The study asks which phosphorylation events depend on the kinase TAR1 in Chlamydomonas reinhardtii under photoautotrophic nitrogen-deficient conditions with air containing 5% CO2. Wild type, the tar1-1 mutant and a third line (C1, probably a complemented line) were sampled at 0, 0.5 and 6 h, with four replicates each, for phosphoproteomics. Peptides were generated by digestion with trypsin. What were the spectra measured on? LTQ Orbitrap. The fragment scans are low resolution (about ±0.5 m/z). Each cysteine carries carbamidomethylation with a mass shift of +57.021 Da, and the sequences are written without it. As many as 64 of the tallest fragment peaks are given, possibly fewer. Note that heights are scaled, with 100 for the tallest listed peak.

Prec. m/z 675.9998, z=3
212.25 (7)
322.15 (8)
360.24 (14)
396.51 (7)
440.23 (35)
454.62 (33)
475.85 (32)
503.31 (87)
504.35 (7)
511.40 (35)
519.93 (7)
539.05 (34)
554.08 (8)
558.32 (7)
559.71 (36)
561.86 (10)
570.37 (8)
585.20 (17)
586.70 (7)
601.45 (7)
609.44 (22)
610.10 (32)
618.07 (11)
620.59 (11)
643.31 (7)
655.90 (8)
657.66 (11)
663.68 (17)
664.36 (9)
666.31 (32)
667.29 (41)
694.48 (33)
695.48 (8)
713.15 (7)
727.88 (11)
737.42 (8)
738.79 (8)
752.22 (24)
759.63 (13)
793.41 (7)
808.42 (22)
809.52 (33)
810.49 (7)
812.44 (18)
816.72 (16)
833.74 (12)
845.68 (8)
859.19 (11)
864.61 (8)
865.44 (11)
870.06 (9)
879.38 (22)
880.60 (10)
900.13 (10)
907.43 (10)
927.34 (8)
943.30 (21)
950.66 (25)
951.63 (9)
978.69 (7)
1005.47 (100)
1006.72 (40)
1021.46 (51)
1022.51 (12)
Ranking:
* AAPAQAGVAAAAAPVGS(ph)PGAAGGR | 0.90
Modifications: phosphorylation on S17; Elemental formula: C82H137N28O30P; Calculated mass: 2024.9793 Da; Intensity explained: 53%; Bond coverage: 11 of 23
What each peak is: 1005.47 is y11, 503.31 is y11^2+, 1021.46 is b13, 559.71 is b14^2+, 511.40 is b13^2+, 539.05 is y12^2+, 809.52 is y20-H3PO4^2+ or y9, 610.10 is y14^2+, 666.31 is b8, 475.85 is b12^2+, 752.22 is y8, 609.44 is b15^2+, 808.42 is b10, 879.38 is b11, 585.20 is y7, 360.24 is y4, 833.74 is b20^2+, 1022.51 is b13 isotope, 907.43 is y11-H3PO4, 737.42 is b9